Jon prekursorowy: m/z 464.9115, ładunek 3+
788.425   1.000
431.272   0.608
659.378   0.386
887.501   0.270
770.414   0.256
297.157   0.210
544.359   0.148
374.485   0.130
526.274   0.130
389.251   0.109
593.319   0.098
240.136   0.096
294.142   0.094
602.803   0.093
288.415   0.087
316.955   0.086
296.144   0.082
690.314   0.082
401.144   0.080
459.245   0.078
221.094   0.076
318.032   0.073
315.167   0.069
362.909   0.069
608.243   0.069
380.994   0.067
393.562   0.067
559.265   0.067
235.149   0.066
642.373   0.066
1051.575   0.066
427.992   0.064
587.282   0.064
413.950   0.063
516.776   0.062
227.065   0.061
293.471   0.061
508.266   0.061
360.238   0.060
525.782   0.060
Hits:
  GDGIYVEDIAGKR (prob. 99%)
Modifications: none | Calculated mass: 1391.7045 Da | Error: +5.9 ppm | Intensity explained: 54% | Cleavages seen: 7 of 12 | Protein: Aminotransferase, class III (BruAb1_0186, Q57FI7) | Position in protein: 37-49 | Protein's organism: Brucella abortus
Annotation:
ion	m/z
y3	360.238
y4	431.272
y9-H2O^2+	516.776
y9^2+	525.782
y5	544.359
b6-H2O	587.282
y6	659.378
y7-H2O	770.414
y7	788.425
y8	887.501

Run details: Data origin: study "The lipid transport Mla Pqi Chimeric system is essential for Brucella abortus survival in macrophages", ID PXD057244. The sample originates from Brucella abortus. Protein digestion was performed with trypsin. Data acquired on timsTOF Pro.